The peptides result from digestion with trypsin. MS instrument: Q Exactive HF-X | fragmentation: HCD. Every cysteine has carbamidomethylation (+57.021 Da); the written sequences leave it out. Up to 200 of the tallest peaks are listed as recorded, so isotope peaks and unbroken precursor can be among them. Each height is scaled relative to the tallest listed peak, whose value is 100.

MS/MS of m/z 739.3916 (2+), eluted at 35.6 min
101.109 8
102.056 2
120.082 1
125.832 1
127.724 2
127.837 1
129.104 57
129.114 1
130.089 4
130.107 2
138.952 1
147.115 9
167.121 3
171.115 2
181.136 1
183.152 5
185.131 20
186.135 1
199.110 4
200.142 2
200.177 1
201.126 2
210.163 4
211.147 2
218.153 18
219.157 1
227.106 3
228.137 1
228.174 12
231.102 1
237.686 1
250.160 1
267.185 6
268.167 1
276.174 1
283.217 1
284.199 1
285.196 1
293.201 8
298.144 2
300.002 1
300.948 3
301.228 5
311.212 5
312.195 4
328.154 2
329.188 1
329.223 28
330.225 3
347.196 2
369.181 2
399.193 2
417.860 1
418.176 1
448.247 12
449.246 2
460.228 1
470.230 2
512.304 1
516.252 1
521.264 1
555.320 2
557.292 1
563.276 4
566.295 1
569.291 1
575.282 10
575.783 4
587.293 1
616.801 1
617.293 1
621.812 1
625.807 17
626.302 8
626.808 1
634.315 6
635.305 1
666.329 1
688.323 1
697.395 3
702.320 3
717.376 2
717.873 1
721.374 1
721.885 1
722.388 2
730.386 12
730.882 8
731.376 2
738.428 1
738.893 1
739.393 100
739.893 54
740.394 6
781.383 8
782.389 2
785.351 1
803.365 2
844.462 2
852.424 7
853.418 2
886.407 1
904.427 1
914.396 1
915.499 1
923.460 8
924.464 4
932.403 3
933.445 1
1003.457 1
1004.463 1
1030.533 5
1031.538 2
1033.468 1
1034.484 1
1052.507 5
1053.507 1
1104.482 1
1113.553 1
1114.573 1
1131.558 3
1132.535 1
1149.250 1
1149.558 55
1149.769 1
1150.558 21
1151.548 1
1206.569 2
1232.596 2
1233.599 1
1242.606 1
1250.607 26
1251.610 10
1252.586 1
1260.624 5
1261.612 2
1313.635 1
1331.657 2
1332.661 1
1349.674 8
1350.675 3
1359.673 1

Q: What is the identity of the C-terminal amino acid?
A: K, that is, lysine.

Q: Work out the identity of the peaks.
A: 147.12 (y1 +K), 218.15 (y2 +A), 347.20 (y3 +E), 448.25 (y4 +T), 563.28 (y5 +D), 634.32 (y6 +A), 781.38 (y7 +F), 852.42 (y8 +A), 923.46 (y9 +A), 1052.51 (y10 +E), 1149.56 (y11 +P), 575.28 (y11²⁺), 1250.61 (y12 +T), 625.81 (y12²⁺), 1349.67 (y13 +V), 228.17 (b2 +KV), 329.22 (b3 +T), 555.32 (b5 +PE), 697.40 (b7 +AA), 844.46 (b8 +F), 915.50 (b9 +A), 1030.53 (b10 +D), 566.30 (b11²⁺ +T), 1260.62 (b12 +E), 1331.66 (b13 +A), 666.33 (b13²⁺), 129.10 (y1-H2O), 130.09 (y1-NH3), 200.14 (y2-H2O), 201.13 (y2-NH3), 329.19 (y3-H2O), 1034.48 (y10-H2O), 1131.56 (y11-H2O), 1132.54 (y11-NH3), 1232.60 (y12-H2O), 616.80 (y12-H2O²⁺), 617.29 (y12-NH3²⁺), 210.16 (b2-H2O), 211.15 (b2-NH3), 311.21 (b3-H2O), 312.20 (b3-NH3), 557.29 (b11-H2O²⁺), 1242.61 (b12-H2O), 621.81 (b12-H2O²⁺), 101.11 (a1), 200.18 (a2), 301.23 (a3), 730.39 (parent-H2O²⁺), 739.39 (parent²⁺), 171.12 (int. TP-CO), 199.11 (int. TP), 227.11 (int. PE), 231.10 (int. TE), 298.14 (int. PEA), 328.15 (int. TPE), 369.18 (int. PEAA), 399.19 (int. TPEA), 516.25 (int. PEAAF), 587.29 (int. PEAAFA), 102.06 (imm(E)), 120.08 (imm(F)), 130.11 (y1-H2O M+1), 219.16 (y2 M+1), 330.23 (b3 M+1), 449.25 (y4 M+1), 575.78 (y11²⁺ M+1), 730.88 (parent-H2O²⁺ M+1), 739.89 (parent²⁺ M+1), 740.39 (parent²⁺ M+2), 782.39 (y7 M+1), 924.46 (y9 M+1), 1031.54 (b10 M+1), 1053.51 (y10 M+1), 1150.56 (y11 M+1), 1233.60 (y12-H2O M+1), 1251.61 (y12 M+1), 1332.66 (b13 M+1), 1350.68 (y13 M+1)

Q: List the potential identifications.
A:
* KVTPEAAFADTEAK	0.99